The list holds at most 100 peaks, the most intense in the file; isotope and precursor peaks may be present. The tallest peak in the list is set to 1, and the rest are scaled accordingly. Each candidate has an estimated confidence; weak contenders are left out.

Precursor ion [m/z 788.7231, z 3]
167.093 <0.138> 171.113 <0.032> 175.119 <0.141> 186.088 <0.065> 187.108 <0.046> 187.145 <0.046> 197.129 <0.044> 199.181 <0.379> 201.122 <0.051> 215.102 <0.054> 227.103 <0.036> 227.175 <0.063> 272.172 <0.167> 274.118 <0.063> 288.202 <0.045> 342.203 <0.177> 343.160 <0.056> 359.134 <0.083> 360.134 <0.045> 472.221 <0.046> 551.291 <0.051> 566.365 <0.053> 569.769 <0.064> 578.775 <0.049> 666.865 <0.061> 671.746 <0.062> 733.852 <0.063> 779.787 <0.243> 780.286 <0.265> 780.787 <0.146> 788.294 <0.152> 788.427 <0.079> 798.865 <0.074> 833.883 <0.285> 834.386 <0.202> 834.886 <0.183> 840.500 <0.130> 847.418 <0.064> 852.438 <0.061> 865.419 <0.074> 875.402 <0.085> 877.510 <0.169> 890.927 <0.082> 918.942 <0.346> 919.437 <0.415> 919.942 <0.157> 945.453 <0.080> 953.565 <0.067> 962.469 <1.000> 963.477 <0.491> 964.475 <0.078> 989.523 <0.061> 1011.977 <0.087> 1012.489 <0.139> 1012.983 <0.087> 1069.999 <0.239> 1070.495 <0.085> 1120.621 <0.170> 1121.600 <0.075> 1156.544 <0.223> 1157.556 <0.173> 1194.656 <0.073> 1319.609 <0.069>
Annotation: y1 (175.119), y4 (551.291), y7 (865.419), y8 (962.469), y9 (1156.544), y9^2+ (578.775), y10 (1319.609), y11^2+ (733.852), y13^2+ (833.883), y15^2+ (918.942), y16^2+ (1011.977), b2 (227.175), b3 (342.203), y7-18 (847.418), y8-17 (945.453), y9-18^2+ (569.769), a2 (199.181), int(GL) (171.113), int(GQ) (186.088), int(DWG) (359.134), int(IDWG) (472.221), int(DWG) iso1 (360.134), y13^2+ iso1 (834.386), y13^2+ iso2 (834.886), y15^2+ iso1 (919.437), y15^2+ iso2 (919.942), y8 iso1 (963.477), y8 iso2 (964.475), y9 iso1 (1157.556)
Peptide call: LIDWGLAEFYH(cam)PGQEYNVR [fairly high]
Chemical formula: C110H154N28O31 | Monoisotopic mass: 2363.1335 Da | Precursor mass error: +5.9 ppm | Bonds covered: 11 of 18 | Observed mass: 2363.147 Da | Stretches of unproven order: G5-L6, A7-E8, G13-E15, Y16-V18

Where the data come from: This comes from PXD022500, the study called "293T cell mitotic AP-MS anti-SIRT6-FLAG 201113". Species of origin: Homo sapiens. Paclitaxel-arrested 293T cells lysed, anti-FLAG immunoprecipitation, SDS-PAGE, in-gel tryptic digestion; nano-LC C18 120 min gradient, Q Exactive HF-X DDA, ion trap CID MS/MS; Sequest HT/Proteome Discoverer and SAINT scoring. Sample conditions: strain: HEK293T; material: cells; treatment: paclitaxel (mitotic arrest); time: mitosis; medium: DMEM with 10% fetal bovine serum; extract: anti-FLAG immunoprecipitation, in-gel digest. Peptides were generated by digestion with trypsin. The technique used to fragment the peptides was HCD.